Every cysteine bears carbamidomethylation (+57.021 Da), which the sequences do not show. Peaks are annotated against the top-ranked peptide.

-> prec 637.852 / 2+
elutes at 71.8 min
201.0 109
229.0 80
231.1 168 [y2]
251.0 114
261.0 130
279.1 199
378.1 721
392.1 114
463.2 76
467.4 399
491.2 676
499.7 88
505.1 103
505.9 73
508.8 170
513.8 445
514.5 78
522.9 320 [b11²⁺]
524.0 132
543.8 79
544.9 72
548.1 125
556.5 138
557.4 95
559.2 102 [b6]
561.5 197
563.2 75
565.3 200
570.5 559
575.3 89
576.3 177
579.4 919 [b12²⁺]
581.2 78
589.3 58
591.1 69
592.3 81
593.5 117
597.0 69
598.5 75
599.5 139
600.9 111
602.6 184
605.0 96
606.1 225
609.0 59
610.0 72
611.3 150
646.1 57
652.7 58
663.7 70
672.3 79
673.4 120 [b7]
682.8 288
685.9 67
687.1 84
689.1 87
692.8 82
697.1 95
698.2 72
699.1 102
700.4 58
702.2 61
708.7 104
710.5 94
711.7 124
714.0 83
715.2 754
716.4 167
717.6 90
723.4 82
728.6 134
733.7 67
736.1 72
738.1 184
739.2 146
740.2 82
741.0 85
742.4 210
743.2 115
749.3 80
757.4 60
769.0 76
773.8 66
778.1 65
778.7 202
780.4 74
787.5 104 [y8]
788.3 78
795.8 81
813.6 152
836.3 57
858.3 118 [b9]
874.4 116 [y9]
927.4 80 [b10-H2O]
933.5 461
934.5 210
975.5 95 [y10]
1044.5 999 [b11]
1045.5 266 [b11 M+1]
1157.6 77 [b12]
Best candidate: DALTSANGKSVIV (prob. 99%)
Molecular formula: C54H95N15O20 | Matched intensity: 22% | Backbone bonds with an ion: 8 of 12 | Source protein: Protein arg11, mitochondrial (arg11, P31318) | Residues: 655-667 | Protein's organism: Schizosaccharomyces pombe | Observed mass: 1273.689 Da

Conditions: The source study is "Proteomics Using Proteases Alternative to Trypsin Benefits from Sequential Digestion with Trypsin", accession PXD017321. The material is from Schizosaccharomyces pombe OY26. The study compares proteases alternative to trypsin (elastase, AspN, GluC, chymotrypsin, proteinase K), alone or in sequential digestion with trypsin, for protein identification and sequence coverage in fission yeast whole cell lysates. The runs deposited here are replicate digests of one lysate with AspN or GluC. Experimental condition: strain: oy26; material: whole cell lysate; extract: in-gel digest with AspN. For digestion, Asp-N was used. These are CID spectra acquired on LTQ Orbitrap Elite. Fragment masses are of low resolution, good to about 0.5 m/z.